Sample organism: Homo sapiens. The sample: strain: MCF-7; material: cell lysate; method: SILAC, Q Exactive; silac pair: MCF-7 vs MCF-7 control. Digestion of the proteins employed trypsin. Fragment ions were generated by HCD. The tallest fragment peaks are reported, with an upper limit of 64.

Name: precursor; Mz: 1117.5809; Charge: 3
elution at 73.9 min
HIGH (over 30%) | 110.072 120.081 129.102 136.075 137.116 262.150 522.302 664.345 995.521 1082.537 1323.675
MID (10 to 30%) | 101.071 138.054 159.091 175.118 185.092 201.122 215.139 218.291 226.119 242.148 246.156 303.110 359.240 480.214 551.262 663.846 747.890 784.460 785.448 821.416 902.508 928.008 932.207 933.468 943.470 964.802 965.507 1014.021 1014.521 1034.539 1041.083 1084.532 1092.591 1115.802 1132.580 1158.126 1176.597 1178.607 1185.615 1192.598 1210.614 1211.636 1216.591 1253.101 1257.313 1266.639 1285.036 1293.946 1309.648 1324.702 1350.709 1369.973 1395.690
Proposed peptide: AALSAGKVSPETVDSVIMGN[Deamidated]VLQSSSDAIYLAR
Reliability: moderate
Also possible: AALSAGKVSPETVDSVIMGNVLQSSSDAIYLAR via the M+1 peak (very low)
Either deamidation, or the instrument picked a heavier isotope.
Source protein: 3-ketoacyl-CoA thiolase, mitochondrial (ACAA2, P42765) | Location: 39-71
Explained peaks under the best match: immonium Q 101.071, immonium Y 136.075, y1 175.118, y2 246.156, y3 359.240, y4 522.302, b14²⁺ 663.846, b16-H2O²⁺ 747.890, b9 785.448, y9 995.521, b21²⁺ 1014.521, y10 1082.537, b24²⁺ 1178.607, y11-H2O 1192.598, y11 1210.614, b14-NH3 1309.648, y12 1323.675, b15-H2O 1395.690